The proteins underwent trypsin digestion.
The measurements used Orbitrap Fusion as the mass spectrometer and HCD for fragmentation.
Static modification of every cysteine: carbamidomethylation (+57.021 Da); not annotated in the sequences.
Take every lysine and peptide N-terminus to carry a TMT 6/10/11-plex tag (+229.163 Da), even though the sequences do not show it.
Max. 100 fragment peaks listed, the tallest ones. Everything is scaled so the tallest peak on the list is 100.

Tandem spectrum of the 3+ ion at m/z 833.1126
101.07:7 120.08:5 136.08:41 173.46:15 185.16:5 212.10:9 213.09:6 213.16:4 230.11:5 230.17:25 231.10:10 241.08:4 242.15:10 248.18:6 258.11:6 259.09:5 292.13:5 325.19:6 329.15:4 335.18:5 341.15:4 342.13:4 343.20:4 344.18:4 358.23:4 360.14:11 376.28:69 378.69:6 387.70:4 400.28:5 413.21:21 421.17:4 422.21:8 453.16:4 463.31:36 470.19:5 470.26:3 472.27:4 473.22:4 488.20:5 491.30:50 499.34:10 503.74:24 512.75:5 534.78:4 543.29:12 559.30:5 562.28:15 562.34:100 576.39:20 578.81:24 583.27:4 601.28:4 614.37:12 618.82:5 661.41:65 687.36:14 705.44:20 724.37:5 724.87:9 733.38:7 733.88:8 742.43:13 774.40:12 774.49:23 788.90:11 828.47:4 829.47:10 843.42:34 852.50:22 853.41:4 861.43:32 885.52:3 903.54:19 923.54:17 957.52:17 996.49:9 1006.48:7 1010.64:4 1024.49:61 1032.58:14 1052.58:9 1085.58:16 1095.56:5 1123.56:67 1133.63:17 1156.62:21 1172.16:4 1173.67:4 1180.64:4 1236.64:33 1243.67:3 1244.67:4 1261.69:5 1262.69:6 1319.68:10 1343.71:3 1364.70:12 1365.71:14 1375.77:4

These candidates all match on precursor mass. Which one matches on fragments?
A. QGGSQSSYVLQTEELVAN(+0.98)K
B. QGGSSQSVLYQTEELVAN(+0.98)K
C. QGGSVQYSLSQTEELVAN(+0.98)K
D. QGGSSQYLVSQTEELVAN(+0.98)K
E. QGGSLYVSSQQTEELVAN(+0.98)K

Candidate A: QGGSQSSYVLQTEELVAN(+0.98)K.

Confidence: 99%
Interpreted peaks:
101.07,imm Q
136.08,imm Y
185.16,internal-VL-CO
212.10,internal-QT-H2O
213.09,internal-TE-H2O
213.16,internal-VL
230.11,internal-QT
230.17,whole tag
231.10,internal-TE
241.08,internal-EE-H2O
242.15,internal-LQ
259.09,internal-EE
325.19,internal-LQT-H2O
342.13,internal-TEE-H2O
343.20,internal-LQT
358.23,b1
360.14,internal-TEE
376.28,y1
472.27,b3
473.22,internal-TEEL
488.20,internal-QTEE
491.30,y2
559.30,b4
562.34,y3
661.41,y4
687.36,b5
774.40,b6
774.49,y5
843.42,b7-H2O
861.43,b7
885.52,y6-H2O
903.54,y6
996.49,a8
1006.48,b8-H2O
1024.49,b8
1032.58,y7
1095.56,a9
1123.56,b9
1133.63,y8
1236.64,b10
1243.67,y9-H2O
1244.67,y9-NH3
1261.69,y9
1262.69,y9 isotope
1364.70,b11
1365.71,b11 isotope